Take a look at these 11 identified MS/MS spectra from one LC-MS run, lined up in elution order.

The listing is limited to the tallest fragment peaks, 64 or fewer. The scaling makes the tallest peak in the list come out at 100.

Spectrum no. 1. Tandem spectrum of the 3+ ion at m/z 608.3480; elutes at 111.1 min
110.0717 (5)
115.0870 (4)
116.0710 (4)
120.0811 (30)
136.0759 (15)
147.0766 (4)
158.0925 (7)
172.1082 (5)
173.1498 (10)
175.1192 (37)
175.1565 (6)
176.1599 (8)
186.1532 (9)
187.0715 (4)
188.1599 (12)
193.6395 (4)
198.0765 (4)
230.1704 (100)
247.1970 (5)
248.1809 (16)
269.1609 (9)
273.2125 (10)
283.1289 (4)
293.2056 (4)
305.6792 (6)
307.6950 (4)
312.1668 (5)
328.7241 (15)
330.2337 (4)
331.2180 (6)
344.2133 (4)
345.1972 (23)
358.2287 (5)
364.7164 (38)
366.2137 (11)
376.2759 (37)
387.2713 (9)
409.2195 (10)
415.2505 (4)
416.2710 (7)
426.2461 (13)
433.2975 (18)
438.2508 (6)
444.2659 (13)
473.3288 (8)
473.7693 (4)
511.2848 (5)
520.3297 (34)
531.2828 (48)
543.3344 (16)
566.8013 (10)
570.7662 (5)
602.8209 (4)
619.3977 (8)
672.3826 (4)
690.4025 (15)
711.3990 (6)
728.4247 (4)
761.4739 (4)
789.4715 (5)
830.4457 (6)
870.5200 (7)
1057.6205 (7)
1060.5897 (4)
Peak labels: 376.28 (y1), 433.30 (y2), 520.33 (y3), 619.40 (y4), 761.47 (y6), 193.64 (b1(2+)), 728.42 (b4), 364.72 (b4(2+)), 438.25 (b5(2+)), 473.77 (b6(2+)), 531.28 (b7(2+)), 566.80 (b8(2+)), 416.27 (y2-17), 711.40 (b4-17), 120.08 (F immonium), 230.17 (cleaved tag)
Rank 1: (tmt)-RVQDFADAAVSGK(tmt) at M+1
Probability: 99%
Elemental formula: C74[13C]8H134N20[15N]2O24
Explained intensity: 47%

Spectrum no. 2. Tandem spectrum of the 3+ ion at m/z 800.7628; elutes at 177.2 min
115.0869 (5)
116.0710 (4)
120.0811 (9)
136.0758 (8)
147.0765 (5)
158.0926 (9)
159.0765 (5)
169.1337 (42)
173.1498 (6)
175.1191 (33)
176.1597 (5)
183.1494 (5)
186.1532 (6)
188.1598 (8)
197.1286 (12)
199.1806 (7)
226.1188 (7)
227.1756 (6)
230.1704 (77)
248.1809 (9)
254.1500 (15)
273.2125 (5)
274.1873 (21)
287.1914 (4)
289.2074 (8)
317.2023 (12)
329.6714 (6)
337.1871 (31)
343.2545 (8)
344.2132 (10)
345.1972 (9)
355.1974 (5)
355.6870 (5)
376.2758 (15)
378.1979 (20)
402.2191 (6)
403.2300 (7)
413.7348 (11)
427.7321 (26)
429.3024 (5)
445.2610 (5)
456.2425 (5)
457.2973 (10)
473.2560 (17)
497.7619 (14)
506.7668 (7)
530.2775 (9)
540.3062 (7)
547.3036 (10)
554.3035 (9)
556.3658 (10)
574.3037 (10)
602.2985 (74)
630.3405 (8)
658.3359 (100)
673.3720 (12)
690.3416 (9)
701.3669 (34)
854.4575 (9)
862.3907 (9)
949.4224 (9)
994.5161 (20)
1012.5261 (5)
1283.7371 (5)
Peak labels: 175.12 (y1), 274.19 (y2), 403.23 (y3), 690.34 (y6), 862.39 (y8), 949.42 (y9), 473.26 (b3), 530.28 (b4), 658.34 (b5), 854.46 (b7), 1012.53 (b9), 158.09 (y1-17), 994.52 (b9-18), 445.26 (a3), 630.34 (a5), 254.15 (int PVG), 355.20 (int PVGT), 230.17 (cleaved tag)
Rank 1: (tmt)-EGGGQPVGTLLLVSGDSAEEVR at M+1
Probability: 99%
Elemental formula: C99[13C]4H172N27[15N]O37
Explained intensity: 41%

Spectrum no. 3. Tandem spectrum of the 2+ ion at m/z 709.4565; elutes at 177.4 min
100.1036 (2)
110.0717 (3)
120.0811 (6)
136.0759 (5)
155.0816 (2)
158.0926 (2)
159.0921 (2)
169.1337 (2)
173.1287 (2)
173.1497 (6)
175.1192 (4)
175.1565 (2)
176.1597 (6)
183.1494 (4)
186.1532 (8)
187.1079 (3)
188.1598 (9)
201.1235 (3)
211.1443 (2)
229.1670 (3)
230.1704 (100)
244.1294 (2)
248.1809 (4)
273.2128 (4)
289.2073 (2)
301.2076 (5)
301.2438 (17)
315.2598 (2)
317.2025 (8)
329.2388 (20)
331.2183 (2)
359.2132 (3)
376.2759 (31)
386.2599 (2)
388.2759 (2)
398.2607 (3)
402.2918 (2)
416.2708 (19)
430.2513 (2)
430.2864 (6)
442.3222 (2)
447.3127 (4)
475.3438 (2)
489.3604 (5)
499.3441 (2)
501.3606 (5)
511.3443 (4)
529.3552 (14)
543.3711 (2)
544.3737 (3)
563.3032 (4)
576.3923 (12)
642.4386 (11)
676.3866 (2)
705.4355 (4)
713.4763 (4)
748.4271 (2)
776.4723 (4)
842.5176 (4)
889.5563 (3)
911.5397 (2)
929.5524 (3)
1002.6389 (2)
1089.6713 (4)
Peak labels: 376.28 (y1), 489.36 (y2), 576.39 (y3), 705.44 (y4), 776.47 (y5), 889.56 (y6), 1002.64 (y7), 1089.67 (y8), 329.24 (b1), 416.27 (b2), 529.36 (b3), 642.44 (b4), 713.48 (b5), 842.52 (b6), 929.55 (b7), 398.26 (b2-18), 511.34 (b3-18), 911.54 (b7-18), 301.24 (a1), 388.28 (a2), 501.36 (a3), 173.13 (int SL-28), 201.12 (int SL), 230.17 (cleaved tag)
Rank 1: (tmt)-VSLLAESLK(tmt)
Probability: 99%
Elemental formula: C59[13C]8H118N12[15N]2O18
Explained intensity: 67%

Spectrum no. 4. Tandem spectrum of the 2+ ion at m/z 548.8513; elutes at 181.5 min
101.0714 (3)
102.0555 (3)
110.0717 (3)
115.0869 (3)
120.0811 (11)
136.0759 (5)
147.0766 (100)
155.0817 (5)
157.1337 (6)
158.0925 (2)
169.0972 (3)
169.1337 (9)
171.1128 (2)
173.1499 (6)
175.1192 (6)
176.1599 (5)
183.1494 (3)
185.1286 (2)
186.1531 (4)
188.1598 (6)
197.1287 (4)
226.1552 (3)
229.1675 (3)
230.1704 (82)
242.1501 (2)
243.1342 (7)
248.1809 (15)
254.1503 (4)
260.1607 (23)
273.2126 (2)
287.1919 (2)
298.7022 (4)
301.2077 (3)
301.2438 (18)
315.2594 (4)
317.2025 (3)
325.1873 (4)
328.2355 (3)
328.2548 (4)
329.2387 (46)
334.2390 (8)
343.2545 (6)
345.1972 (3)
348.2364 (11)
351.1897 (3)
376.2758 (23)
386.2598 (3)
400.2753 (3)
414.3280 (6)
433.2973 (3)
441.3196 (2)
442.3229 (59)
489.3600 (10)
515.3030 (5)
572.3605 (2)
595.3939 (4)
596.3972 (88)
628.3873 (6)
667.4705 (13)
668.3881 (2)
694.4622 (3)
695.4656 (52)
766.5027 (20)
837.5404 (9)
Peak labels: 147.08 (y1), 260.16 (y2), 329.24 (b1), 442.32 (b2), 596.40 (b4), 695.47 (b5), 766.50 (b6), 837.54 (b7), 242.15 (y2-18), 243.13 (y2-17), 301.24 (a1), 414.33 (a2), 667.47 (a5), 155.08 (int PG), 157.13 (int AL-28), 171.11 (int VA), 185.13 (int AL), 254.15 (int PGV), 325.19 (int PGVA), 101.07 (Q immonium), 230.17 (cleaved tag)
Rank 1: (tmt)-VLPGVAALQ
Probability: 99%
Elemental formula: C48[13C]4H90N11[15N]O13
Explained intensity: 72%

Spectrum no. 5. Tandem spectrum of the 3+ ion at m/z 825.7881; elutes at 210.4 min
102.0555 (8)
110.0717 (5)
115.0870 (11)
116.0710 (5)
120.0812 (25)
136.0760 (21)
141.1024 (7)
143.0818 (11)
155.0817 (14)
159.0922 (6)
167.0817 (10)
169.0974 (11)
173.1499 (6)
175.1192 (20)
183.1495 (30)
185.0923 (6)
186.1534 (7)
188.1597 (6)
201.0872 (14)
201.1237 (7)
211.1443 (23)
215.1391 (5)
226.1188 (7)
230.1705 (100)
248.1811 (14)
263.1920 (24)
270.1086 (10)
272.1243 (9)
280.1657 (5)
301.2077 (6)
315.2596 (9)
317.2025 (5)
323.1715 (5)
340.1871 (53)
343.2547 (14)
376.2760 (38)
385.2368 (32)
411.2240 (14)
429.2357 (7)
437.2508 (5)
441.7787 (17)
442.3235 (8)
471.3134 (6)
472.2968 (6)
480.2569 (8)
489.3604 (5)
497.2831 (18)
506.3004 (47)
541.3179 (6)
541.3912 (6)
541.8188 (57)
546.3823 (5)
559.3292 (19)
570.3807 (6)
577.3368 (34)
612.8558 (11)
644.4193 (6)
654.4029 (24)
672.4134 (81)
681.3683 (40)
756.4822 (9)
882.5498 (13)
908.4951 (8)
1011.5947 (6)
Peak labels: 175.12 (y1), 497.28 (y5), 681.37 (y7), 908.50 (y9), 343.25 (b1), 472.30 (b2), 559.33 (b3), 672.41 (b4), 882.55 (b6), 1011.59 (b7), 480.26 (y5-17), 541.32 (b3-18), 654.40 (b4-18), 315.26 (a1), 644.42 (a4), 226.12 (int GPA), 272.12 (int EAA), 323.17 (int PGPA), 340.19 (int PLE), 411.22 (int PLEA), 102.06 (E immonium), 230.17 (cleaved tag)
Rank 1: (tmt)-LESLPLEAAAAAEAVQPSPGPAR at M+1
Probability: 90%
Elemental formula: C106[13C]4H181N28[15N]O35
Explained intensity: 44%

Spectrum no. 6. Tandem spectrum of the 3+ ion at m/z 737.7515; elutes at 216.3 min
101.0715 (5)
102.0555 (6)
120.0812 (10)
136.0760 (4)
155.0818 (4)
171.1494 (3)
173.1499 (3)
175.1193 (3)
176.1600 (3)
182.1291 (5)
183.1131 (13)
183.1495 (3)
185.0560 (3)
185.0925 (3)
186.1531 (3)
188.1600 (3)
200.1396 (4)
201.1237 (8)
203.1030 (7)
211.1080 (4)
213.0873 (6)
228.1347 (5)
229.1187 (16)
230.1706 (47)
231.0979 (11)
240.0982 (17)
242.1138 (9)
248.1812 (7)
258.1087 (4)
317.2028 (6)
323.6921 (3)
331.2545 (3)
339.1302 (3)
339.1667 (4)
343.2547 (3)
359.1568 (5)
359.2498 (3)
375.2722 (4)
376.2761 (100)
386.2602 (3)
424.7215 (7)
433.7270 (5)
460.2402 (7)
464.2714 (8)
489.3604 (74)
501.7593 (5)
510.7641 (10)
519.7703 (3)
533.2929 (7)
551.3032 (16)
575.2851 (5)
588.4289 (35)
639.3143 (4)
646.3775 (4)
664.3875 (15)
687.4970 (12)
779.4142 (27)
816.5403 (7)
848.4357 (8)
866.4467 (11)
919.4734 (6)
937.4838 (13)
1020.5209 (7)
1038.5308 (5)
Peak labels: 376.28 (y1), 489.36 (y2), 588.43 (y3), 687.50 (y4), 816.54 (y5), 317.20 (b1), 464.27 (b2), 551.30 (b3), 664.39 (b4), 779.41 (b5), 866.45 (b6), 937.48 (b7), 1038.53 (b8), 359.25 (y1-17), 533.29 (b3-18), 646.38 (b4-18), 848.44 (b6-18), 919.47 (b7-18), 1020.52 (b8-18), 183.11 (int SL-18), 200.14 (int QV-28), 201.12 (int SL), 203.10 (int TE-28), 213.09 (int TE-18), 228.13 (int QV), 229.12 (int LD), 231.10 (int TE), 240.10 (int EQ-18), 258.11 (int EQ), 359.16 (int TEQ), 101.07 (Q immonium), 102.06 (E immonium), 120.08 (F immonium), 230.17 (cleaved tag)
Rank 1: (tmt)-SFSLDSATEQVEVVLK(tmt) at M+1
Probability: 99%
Elemental formula: C93[13C]8H166N20[15N]2O32
Explained intensity: 80%

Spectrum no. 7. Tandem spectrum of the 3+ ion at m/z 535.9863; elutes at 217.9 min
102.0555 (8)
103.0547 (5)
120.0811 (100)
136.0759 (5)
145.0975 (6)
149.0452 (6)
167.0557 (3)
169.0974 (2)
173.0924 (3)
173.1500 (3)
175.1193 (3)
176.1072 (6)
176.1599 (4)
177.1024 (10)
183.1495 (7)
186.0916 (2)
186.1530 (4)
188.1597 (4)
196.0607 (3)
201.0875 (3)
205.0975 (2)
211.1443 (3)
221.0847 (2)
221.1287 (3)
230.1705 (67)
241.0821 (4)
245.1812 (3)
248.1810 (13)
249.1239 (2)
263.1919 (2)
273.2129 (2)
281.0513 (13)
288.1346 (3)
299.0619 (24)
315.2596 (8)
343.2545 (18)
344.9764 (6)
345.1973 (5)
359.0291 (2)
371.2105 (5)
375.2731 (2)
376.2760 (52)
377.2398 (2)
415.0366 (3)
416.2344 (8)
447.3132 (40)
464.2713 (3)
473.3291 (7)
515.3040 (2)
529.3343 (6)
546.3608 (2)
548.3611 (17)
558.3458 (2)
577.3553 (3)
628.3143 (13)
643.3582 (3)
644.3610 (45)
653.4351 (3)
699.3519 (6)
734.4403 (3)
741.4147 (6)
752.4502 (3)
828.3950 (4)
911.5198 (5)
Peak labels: 376.28 (y1), 447.31 (y2), 548.36 (y3), 752.45 (y5), 343.25 (b1), 529.33 (b2), 644.36 (b3), 741.41 (b4), 911.52 (b6), 734.44 (y5-18), 315.26 (a1), 145.10 (int TA-28), 173.09 (int TA), 177.10 (int GF-28), 183.15 (int PL-28), 205.10 (int GF), 211.14 (int PL), 221.13 (int FT-28), 249.12 (int FT), 120.08 (F immonium), 230.17 (cleaved tag)
Rank 1: (tmt)-LWDPLGFTAK(tmt)
Probability: 99%
Elemental formula: C72[13C]8H122N14[15N]2O18
Explained intensity: 66%

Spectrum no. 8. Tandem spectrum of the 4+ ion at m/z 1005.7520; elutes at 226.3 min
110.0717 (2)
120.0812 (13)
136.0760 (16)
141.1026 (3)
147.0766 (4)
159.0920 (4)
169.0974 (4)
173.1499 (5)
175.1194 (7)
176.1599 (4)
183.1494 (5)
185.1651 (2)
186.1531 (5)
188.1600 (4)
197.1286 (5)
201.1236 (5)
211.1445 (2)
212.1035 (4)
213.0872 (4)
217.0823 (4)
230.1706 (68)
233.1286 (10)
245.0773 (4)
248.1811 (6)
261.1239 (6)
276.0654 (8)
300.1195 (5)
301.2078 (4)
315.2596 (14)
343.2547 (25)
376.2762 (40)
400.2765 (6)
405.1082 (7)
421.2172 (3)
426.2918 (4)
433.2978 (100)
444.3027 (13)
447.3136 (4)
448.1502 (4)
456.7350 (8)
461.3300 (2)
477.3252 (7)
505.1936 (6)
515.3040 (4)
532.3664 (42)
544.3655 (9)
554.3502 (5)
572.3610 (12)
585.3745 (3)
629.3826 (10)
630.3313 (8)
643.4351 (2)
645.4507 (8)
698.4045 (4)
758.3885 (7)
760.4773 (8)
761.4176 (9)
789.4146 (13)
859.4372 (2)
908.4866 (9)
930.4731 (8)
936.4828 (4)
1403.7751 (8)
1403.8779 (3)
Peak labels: 376.28 (y1), 433.30 (y2), 532.37 (y3), 645.45 (y4), 760.48 (y5), 515.30 (b3), 630.33 (b4), 758.39 (b6), 859.44 (b7), 930.47 (b8), 405.11 (int C(cam)DE), 448.15 (int TAC(cam)D), 505.19 (int PYED), 136.08 (Y immonium), 230.17 (cleaved tag)
Rank 1: (tmt)-EGVDGATAC(cam)DELIVTDTIAGTPYEDYSSVDIVGK(tmt) at M+1
Probability: 90%
Elemental formula: C168[13C]8H278N38[15N]2O64S
Explained intensity: 52%

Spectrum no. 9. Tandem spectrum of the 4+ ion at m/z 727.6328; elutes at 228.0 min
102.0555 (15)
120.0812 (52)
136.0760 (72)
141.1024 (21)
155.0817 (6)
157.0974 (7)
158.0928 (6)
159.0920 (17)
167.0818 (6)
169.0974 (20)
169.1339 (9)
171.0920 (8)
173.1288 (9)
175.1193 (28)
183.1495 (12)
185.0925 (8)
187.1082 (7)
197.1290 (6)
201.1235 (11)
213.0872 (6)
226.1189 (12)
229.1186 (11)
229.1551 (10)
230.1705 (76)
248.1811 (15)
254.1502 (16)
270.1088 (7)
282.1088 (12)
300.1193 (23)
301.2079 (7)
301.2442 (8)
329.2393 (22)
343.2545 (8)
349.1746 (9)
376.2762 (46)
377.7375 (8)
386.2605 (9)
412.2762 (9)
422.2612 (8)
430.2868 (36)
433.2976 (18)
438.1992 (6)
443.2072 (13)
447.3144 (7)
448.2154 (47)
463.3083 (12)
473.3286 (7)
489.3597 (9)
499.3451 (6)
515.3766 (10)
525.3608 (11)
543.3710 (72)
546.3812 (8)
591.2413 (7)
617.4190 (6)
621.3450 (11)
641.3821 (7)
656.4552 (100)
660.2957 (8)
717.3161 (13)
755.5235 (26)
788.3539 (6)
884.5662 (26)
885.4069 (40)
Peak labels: 175.12 (y1), 448.22 (y4), 660.30 (y6), 717.32 (y7), 788.35 (y8), 885.41 (y9), 443.21 (y9(2+)), 329.24 (b1), 430.29 (b2), 543.37 (b3), 656.46 (b4), 755.52 (b5), 884.57 (b6), 158.09 (y1-17), 412.28 (b2-18), 525.36 (b3-18), 301.24 (a1), 515.38 (a3), 141.10 (int PA-28), 155.08 (int GP), 157.10 (int PS-28), 167.08 (int PS-18), 169.10 (int PA), 173.13 (int SL-28), 185.09 (int PS), 201.12 (int SL), 213.09 (int PD), 226.12 (int PAG), 229.12 (int VE), 270.11 (int GPD), 282.11 (int PSD-18), 300.12 (int PSD), 438.20 (int PAGPD), 591.24 (int PSDYAG), 102.06 (E immonium), 136.08 (Y immonium), 230.17 (cleaved tag)
Rank 1: (tmt)-VTILVEPSDYAGYLASLPAGPDGSER at M+1
Probability: 90%
Elemental formula: C127[13C]4H205N30[15N]O43
Explained intensity: 71%

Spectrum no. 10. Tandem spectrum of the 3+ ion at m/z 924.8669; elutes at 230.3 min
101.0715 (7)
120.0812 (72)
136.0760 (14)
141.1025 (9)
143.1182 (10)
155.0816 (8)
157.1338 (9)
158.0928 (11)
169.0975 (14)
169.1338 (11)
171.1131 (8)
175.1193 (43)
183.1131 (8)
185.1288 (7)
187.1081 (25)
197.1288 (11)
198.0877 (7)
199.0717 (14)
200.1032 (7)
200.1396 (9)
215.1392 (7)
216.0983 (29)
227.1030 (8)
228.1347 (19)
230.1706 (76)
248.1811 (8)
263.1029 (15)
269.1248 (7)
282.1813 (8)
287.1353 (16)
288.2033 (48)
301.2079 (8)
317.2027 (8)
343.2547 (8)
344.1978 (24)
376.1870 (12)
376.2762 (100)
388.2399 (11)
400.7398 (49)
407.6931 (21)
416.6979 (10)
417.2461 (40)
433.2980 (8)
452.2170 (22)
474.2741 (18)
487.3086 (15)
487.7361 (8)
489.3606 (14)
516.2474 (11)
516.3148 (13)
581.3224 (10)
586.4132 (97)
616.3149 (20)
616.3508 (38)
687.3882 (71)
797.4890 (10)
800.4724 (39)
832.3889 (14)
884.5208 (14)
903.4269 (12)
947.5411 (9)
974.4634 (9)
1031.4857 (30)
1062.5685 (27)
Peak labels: 376.28 (y1), 489.36 (y2), 586.41 (y3), 317.20 (b1), 388.24 (b2), 487.31 (b3), 616.35 (b4), 687.39 (b5), 800.47 (b6), 947.54 (b7), 1062.57 (b8), 269.12 (int NTA-18), 287.14 (int NTA), 376.19 (int LFD), 101.07 (Q immonium), 120.08 (F immonium), 230.17 (cleaved tag)
Rank 1: (tmt)-SAVEALFDVQVVAVNTANQPLK(tmt) at M+1
Probability: 98%
Elemental formula: C119[13C]8H209N29[15N]2O37
Explained intensity: 46%

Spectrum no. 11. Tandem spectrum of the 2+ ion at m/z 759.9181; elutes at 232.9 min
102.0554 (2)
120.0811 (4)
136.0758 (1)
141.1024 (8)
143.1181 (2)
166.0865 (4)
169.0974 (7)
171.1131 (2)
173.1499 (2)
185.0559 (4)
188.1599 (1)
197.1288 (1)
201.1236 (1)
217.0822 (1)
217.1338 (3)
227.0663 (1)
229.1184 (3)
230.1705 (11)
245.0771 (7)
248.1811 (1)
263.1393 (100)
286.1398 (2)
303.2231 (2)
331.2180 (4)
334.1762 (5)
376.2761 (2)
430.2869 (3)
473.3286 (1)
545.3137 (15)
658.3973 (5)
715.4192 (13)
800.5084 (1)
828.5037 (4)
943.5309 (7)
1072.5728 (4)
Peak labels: 166.09 (y1), 263.14 (y2), 334.18 (y3), 331.22 (b1), 430.29 (b2), 545.31 (b3), 658.40 (b4), 715.42 (b5), 828.50 (b6), 943.53 (b7), 1072.57 (b8), 303.22 (a1), 800.51 (a6), 141.10 (int AP-28), 143.12 (int LG-28), 169.10 (int AP), 171.11 (int LG), 201.12 (int DL-28), 217.08 (int DE-28), 227.07 (int DE-18), 229.12 (int DL), 245.08 (int DE), 286.14 (int DLG), 102.06 (E immonium), 120.08 (F immonium), 230.17 (cleaved tag)
Rank 1: (tmt)-TVDLGLDEIAPF
Probability: 99%
Elemental formula: C67[13C]4H112N13[15N]O22
Explained intensity: 93%

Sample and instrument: The sample was prepared from Emiliania huxleyi. Cells sonicated in SDS buffer, FASP/on-filter tryptic digest, TMT labelling, C18 desalting; nanoLC (EASY-nLC 1000, C18, 4 h gradient) on Q Exactive HF. The peptides result from digestion with trypsin. The mass spectrometer used was Q Exactive HF, with HCD as the fragmentation method.